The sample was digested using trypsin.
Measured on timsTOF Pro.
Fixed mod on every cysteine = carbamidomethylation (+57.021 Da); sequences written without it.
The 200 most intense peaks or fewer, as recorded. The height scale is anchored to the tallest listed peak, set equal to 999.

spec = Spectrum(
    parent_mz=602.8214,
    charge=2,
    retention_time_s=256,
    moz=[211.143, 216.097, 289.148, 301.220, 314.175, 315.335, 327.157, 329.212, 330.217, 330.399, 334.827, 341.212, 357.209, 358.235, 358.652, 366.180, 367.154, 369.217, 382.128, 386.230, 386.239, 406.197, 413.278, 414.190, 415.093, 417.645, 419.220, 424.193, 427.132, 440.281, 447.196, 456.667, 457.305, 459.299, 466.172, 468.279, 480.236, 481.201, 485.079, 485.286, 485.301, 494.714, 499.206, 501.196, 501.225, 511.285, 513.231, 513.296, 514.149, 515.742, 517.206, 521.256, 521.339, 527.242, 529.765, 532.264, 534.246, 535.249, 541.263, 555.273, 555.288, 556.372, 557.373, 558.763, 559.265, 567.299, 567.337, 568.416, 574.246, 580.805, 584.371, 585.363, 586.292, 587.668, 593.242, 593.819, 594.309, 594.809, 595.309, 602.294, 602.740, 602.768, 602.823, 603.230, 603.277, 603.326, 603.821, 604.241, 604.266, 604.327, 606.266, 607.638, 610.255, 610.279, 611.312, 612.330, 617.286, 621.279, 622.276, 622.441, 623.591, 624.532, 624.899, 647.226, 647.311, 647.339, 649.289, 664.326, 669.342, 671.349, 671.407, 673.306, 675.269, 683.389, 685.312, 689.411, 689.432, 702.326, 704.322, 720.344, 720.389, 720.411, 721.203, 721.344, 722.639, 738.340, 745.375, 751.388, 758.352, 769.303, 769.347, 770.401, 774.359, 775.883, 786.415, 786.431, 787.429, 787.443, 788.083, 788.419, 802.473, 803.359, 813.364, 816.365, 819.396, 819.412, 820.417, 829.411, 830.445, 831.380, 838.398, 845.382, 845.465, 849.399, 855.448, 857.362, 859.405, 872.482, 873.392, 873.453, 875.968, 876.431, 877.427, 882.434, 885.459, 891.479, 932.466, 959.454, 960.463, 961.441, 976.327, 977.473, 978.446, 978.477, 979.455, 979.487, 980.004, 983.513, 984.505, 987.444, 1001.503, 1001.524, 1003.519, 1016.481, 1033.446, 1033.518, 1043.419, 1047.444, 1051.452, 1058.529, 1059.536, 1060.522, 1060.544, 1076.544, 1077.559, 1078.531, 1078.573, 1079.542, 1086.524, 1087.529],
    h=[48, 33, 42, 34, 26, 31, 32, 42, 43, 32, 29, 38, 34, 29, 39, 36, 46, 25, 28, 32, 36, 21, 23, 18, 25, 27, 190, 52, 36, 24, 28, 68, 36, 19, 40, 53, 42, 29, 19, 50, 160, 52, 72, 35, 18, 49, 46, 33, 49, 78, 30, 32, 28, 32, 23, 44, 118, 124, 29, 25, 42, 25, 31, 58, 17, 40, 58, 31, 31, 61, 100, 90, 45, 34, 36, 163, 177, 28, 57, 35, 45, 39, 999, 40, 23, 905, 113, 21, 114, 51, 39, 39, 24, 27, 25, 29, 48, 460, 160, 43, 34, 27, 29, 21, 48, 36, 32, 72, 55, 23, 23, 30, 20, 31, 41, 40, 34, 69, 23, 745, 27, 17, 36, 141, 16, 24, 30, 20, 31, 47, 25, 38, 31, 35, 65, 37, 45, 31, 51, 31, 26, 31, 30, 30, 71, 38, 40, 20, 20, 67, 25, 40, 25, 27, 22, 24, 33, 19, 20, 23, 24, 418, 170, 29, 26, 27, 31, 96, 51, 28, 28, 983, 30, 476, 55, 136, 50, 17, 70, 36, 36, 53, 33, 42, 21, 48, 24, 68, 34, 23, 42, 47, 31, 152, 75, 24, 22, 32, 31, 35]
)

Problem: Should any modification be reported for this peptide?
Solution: No, none to report.

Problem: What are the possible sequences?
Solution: KVTGVVSDSQGK
How sure: confident, 99%
Competing matches: none close

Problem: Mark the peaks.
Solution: 211.143: b2-17, 216.097: int SQ, 301.220: a3, 329.212: b3, 357.209: int VTGV, 386.239: b4, 419.220: y4, 457.305: a5, 468.279: b5-17, 480.236: y10-18^2, 485.301: b5, 521.256: b11-17^2, 529.765: b11^2, 534.246: y5, 556.372: a6, 567.337: b6-17, 584.371: b6, 593.819: precursor-18^2, 594.309: precursor-17^2, 594.809: precursor-17^2 13C, 602.823: precursor^2, 603.326: precursor^2 13C, 621.279: y6, 622.276: y6 13C, 671.407: b7, 702.326: y7-18, 720.344: y7, 786.431: b8, 819.412: y8, 820.417: y8 13C, 845.465: a9, 855.448: b9-18, 859.405: y9-17, 873.453: b9, 876.431: y9, 877.427: y9 13C, 959.454: y10-18, 960.463: y10-18 13C, 977.473: y10, 978.477: y10 13C, 979.487: y10 13C2, 983.513: b10-18, 984.505: b10-17, 1001.524: b10, 1058.529: b11, 1059.536: y11-17, 1060.544: y11-17 13C, 1076.544: y11

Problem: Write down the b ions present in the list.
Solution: b3, b4, b5, b6, b7, b8, b9, b10 and b11.

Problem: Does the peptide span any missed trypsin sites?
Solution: Missed sites: 1, after K1.

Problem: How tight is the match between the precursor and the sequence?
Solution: The calculated m/z comes out at 602.8302, for an error of -14.7 ppm.